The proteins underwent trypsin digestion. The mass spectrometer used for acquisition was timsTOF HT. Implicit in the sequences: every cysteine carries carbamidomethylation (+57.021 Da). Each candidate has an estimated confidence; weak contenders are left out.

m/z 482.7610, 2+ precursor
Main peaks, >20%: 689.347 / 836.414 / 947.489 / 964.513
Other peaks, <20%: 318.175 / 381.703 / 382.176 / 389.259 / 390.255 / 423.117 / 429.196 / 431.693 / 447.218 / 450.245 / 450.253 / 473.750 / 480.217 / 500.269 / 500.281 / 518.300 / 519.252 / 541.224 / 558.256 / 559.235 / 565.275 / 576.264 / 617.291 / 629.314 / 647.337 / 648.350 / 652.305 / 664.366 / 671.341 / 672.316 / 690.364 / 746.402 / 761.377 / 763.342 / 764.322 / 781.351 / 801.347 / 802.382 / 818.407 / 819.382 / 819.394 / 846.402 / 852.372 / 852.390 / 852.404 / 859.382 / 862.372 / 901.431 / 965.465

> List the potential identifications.
KFLEENGK, 99%

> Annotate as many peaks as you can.
* 318.18 = y3
* 389.26 = b3
* 447.22 = y4
* 473.75 = parent-H2O++
* 500.28 = b4-H2O
* 518.30 = b4
* 558.26 = y5-H2O
* 559.24 = y5-NH3
* 576.26 = y5
* 647.34 = b5
* 671.34 = y6-H2O
* 672.32 = y6-NH3
* 689.35 = y6
* 761.38 = b6
* 818.41 = b7
* 819.39 = y7-NH3
* 836.41 = y7
* 964.51 = parent

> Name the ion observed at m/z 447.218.
The identity of the m/z 447.218 peak is y4: the last 4 residues (ENGK), charge 1+.

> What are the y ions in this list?
y3, y4, y5, y6 and y7.